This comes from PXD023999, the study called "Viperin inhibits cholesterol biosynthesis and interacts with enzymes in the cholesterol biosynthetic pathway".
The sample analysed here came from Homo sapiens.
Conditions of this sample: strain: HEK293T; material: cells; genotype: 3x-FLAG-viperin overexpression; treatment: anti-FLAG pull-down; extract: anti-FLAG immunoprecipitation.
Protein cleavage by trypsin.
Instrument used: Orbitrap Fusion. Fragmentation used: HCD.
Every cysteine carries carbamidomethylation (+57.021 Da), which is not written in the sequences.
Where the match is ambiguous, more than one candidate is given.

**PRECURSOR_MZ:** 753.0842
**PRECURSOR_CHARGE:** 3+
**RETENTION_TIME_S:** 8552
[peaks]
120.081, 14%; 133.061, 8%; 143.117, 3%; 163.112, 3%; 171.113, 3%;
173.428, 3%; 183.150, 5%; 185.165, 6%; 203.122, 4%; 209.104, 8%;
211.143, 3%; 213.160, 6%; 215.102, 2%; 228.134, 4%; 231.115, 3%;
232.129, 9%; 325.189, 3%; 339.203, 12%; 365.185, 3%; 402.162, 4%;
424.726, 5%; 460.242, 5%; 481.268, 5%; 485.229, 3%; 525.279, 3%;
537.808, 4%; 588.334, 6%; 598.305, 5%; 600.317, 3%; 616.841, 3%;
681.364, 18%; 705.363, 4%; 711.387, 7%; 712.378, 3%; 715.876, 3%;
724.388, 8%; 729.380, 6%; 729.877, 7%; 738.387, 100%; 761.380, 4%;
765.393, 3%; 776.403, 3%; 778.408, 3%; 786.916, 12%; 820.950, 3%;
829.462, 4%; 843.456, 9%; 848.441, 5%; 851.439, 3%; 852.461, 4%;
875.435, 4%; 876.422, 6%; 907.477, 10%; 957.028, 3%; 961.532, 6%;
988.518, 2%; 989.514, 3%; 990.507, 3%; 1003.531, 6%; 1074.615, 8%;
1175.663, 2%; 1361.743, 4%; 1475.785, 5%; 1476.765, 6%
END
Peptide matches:
1) HAFEIIHLLTGENPLQVLVN, probability 0.99
Monoisotopic mass: 2256.2267 Da | Matched intensity: 75% | Bonds covered: 16 of 19 | Protein match: Small ribosomal subunit protein uS7 (RPS5, P46782) | Taxon: Homo sapiens
Marked peaks:
120.081 → imm(F)
133.061 → y1
183.150 → int(PL-CO)
185.165 → int(VL-CO)
209.104 → b2
211.143 → int(PL)
213.160 → int(VL)
215.102 → y2-NH3
228.134 → int(QV)
232.129 → y2
325.189 → int(NPL)
339.203 → int(PLQ)
402.162 → int(TGEN)
424.726 → b7++
481.268 → b8++
537.808 → b9++
588.334 → b10++
598.305 → b5
616.841 → b11++
681.364 → b12++
711.387 → b6
729.380 → b13-H2O++
729.877 → b13-NH3++
738.387 → b13++
778.408 → b14-NH3++
786.916 → b14++
843.456 → b15++
848.441 → b7
907.477 → b16++
957.028 → b17++
961.532 → b8
1074.615 → b9
1175.663 → b10
1361.743 → b12
1475.785 → b13